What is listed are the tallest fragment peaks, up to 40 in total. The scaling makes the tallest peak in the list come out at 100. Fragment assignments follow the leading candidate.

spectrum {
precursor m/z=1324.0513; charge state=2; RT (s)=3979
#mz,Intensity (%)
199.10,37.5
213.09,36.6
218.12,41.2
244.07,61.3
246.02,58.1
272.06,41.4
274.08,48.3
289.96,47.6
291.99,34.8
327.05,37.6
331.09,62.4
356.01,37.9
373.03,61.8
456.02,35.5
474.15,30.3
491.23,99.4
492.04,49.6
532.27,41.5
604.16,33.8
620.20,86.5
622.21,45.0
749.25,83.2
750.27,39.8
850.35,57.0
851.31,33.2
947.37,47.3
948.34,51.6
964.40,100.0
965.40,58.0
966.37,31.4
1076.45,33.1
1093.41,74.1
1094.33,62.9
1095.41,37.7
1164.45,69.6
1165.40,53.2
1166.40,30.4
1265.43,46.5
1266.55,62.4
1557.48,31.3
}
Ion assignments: 218.12 y2 +AK, 331.09 y3 +I, 491.23 y4 +C(cam), 620.20 y5 +E, 749.25 y6 +E, 850.35 y7 +T, 1164.45 y10 +AEN, 1265.43 y11 +T, 356.01 b3-H2O, 964.40 y8 or b9, 1093.41 y9 or b10, 750.27 y6 isotope, 1165.40 y10 isotope
Candidates, best first:
1. (carb)-WSGFSDGAIEC(cam)ETAENTEEC(cam)IAK	favoured
Observed mass: 2646.088 Da

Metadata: Protease: trypsin. Fragmentation = HCD. Expect fragment mass errors of up to 0.5 m/z.